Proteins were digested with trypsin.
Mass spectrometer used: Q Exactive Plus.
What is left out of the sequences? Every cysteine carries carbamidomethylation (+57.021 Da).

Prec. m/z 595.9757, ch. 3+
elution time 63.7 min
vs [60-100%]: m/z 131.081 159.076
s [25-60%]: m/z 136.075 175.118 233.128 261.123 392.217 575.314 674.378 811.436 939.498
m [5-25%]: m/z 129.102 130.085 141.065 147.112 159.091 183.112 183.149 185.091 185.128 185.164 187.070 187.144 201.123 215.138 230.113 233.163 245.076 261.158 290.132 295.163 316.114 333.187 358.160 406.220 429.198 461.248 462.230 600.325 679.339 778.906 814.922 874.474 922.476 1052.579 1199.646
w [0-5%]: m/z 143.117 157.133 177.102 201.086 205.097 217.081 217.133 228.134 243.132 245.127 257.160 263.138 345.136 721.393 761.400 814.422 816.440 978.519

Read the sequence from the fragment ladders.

The precursor's neutral mass is 1784.905 Da, given m/z 595.9757 and charge 3+.

Beginning at water plus a proton (19.018), read the y ions from the C-terminus:
y1 175.118: +156.100 = R
y3 333.187: +158.069 = maybe A + S, or G + T; order not shown
y4 462.230: +129.043 = E
y5 575.314: +113.084 = L/I
y6 674.378: +99.064 = V
y7 811.436: +137.058 = H
y8 939.498: +128.062 = Q
y9 1052.579: +113.081 = L/I
y10 1199.646: +147.067 = F
Going from the last y ion to the whole peptide (MH+): 586.27 = residues left unassigned

For the b series, read from the N-terminus and start from a proton (1.007):
b2 159.076: +158.069 = maybe A + S, or G + T; order not shown
b3 230.113: +71.037 = A
b4 345.136: +115.023 = D

Between the cleavages of b 345.136 and y 1199.646, by the precursor mass: 242.14 = maybe E + L/I, or K + N; order not shown

Combined: <gap 158.069>AD<gap 242.14>FLQHVLE<gap 158.069>R. These steps give only the mass of each gap. L stands for leucine or isoleucine, which have the same mass.

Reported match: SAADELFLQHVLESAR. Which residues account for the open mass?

SA accounts for the 158.069 gap (calc. 158.069).
EL accounts for the 242.14 gap (calc. 242.127).
SA accounts for the 158.069 gap (calc. 158.069).
Whole peptide: calculated 1784.906 Da, measured 1784.905.

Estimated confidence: confident, 99%
Annotated peaks: 131.081 a2, 141.065 b2-H2O, 159.076 b2, 175.118 y1, 187.070 internal AD, 215.138 internal EL-CO, 217.081 internal ES, 230.113 b3, 233.163 internal LF-CO, 243.132 internal EL, 245.076 internal DE, 261.158 internal LF, 316.114 internal ADE, 333.187 y3, 345.136 b4, 358.160 internal DEL, 406.220 y7²⁺, 429.198 internal ADEL, 461.248 y8-H2O²⁺, 462.230 y4, 575.314 y5, 600.325 y10²⁺, 674.378 y6, 721.393 y12²⁺, 778.906 y13²⁺, 811.436 y7, 814.422 y14²⁺, 814.922 y14²⁺ 13C, 922.476 y8-NH3, 939.498 y8, 1052.579 y9, 1199.646 y10